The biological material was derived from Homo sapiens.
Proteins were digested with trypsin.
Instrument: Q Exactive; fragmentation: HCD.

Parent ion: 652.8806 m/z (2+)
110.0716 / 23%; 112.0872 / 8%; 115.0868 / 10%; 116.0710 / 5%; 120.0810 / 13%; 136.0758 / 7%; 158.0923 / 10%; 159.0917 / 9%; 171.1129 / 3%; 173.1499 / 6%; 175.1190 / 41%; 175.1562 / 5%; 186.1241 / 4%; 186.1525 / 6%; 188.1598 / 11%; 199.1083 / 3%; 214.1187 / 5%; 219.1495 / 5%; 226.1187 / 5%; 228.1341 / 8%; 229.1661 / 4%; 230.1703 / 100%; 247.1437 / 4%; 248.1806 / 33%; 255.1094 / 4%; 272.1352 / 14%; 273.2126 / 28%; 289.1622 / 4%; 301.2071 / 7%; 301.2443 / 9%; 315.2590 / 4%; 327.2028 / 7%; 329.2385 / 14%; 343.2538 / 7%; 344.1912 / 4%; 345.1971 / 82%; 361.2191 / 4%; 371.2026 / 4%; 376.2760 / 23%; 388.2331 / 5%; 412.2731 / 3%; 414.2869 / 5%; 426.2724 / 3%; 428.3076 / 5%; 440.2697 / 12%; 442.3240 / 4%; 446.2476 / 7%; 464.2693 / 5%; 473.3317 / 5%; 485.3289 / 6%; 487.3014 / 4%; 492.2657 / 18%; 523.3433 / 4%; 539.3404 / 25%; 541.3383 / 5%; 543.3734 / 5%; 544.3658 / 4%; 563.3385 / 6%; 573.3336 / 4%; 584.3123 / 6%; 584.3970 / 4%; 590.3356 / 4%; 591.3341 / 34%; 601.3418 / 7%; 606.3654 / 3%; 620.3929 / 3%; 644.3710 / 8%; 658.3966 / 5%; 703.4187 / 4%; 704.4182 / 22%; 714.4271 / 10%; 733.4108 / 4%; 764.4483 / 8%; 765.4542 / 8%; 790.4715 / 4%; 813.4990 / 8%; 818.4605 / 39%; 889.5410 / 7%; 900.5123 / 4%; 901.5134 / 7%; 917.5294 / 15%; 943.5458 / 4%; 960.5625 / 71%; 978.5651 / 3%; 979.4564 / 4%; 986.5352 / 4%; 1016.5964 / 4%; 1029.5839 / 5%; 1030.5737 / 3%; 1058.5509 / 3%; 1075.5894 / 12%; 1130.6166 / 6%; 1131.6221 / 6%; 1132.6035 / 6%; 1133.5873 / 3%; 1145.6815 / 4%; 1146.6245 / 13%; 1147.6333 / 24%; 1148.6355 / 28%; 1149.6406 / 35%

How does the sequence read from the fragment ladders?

A precursor at m/z 652.8806 with charge 2+ means a neutral mass of 1303.747 Da.

Here is the y series, read from the C-terminus and starting from water plus a proton (19.018):
y1 175.1190: +156.1012 = R
y2 289.1622: +114.0432 = N
y3 388.2331: +99.0709 = V
y4 487.3014: +99.0683 = V
y5 601.3418: +114.0404 = N
y6 714.4271: +113.0853 = L/I
y7 813.4990: +99.0719 = V
y8 960.5625: +147.0635 = F
Last y ion to whole peptide (MH+): 344.19 = tentatively D, after taking off the terminal +229.16

b-ion series, N-terminus onward, starting at 1.007 (a proton):
b1 345.1971: +344.1898 = tentatively D, after taking off the terminal +229.16
b2 492.2657: +147.0686 = F
b3 591.3341: +99.0684 = V
b4 704.4182: +113.0841 = L/I
b5 818.4605: +114.0423 = N
b6 917.5294: +99.0689 = V
b7 1016.5964: +99.0670 = V
Delta (MH+ - H2O - last b): 270.15 = perhaps N + R (order unknown)

These steps get as far as <344.1898>FVLNVVNR, leaving the gaps open. I and L are not distinguished.

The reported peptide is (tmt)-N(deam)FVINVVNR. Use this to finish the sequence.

Gap 344.1898 -> (tmt)-N(deam) (344.190)
Total: 1303.745 Da calculated, 1303.747 Da from the precursor.

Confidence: 99%
Ion assignments: 175.1190 (y1); 289.1622 (y2); 388.2331 (y3); 487.3014 (y4); 601.3418 (y5); 714.4271 (y6); 813.4990 (y7); 960.5625 (y8); 345.1971 (b1); 492.2657 (b2); 591.3341 (b3); 704.4182 (b4); 818.4605 (b5); 917.5294 (b6); 1016.5964 (b7); 158.0923 (y1-NH3); 272.1352 (y2-NH3); 371.2026 (y3-NH3); 584.3123 (y5-NH3); 464.2693 (a2); 563.3385 (a3); 790.4715 (a5); 644.3710 (prec-NH3^2); 327.2028 (int. VIN); 426.2724 (int. VINV); 112.0872 (R-NH3 immonium); 120.0810 (F immonium); 230.1703 (whole tag)